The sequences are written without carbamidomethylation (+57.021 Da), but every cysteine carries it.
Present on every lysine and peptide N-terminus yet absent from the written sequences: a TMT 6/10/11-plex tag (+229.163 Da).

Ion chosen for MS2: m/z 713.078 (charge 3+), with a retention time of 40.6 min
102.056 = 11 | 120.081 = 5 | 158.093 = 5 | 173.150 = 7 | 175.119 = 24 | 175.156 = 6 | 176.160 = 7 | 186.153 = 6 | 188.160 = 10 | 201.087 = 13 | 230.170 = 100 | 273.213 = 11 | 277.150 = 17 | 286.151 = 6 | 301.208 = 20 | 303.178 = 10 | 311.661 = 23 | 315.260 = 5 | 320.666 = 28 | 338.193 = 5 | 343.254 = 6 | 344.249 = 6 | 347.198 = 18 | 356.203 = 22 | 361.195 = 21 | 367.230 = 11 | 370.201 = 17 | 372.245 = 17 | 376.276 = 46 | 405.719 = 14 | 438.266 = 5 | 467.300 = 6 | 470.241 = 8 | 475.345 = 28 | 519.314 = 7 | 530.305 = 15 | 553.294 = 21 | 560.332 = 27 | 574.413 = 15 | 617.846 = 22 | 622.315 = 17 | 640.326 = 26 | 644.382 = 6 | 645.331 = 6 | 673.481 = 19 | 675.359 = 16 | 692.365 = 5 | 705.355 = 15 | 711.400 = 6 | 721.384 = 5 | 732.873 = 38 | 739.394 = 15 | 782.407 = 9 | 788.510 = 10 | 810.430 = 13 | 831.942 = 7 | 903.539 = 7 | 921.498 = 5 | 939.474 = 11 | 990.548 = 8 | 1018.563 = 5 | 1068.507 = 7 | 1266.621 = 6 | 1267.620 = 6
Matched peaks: y1 (376.28), y2 (475.35), y3 (574.41), y4 (673.48), y5 (788.51), y6 (903.54), y7 (1018.56), b1 (301.21), b2 (372.25), b3 (519.31), b5^2 (467.30), b7^2 (560.33), b8^2 (617.85), b9^2 (675.36), b10^2 (732.87), b11^2 (782.41), b12^2 (831.94), a1 (273.21), a2 (344.25), Imm-F (120.08), whole tag (230.17)
Possible identities:
  AAFGKADDDDVVVK: 0.99
Mods: only the fixed ones
Formula: C87[13C]12H160N19[15N]3O29
Monoisotopic mass: 2136.2035 Da
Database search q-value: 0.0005
Protein: Talin 2 (Tln2, A0A1L1SQ51)
Protein positions: 2480-2493
Precursor neutral mass: 2136.212 Da

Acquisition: The sample was obtained from Mus musculus. Conditions of this sample: strain: C57BL/6 background; material: tibialis anterior muscle; health: mixed: healthy and Duchenne muscular dystrophy models; time: 16 weeks of age; multiplexed genotypes: wild type, mdx, mdx52 (3 mice each); fraction: IEF fraction 34. Digestion of the proteins employed trypsin. Acquired on Q Exactive with HCD.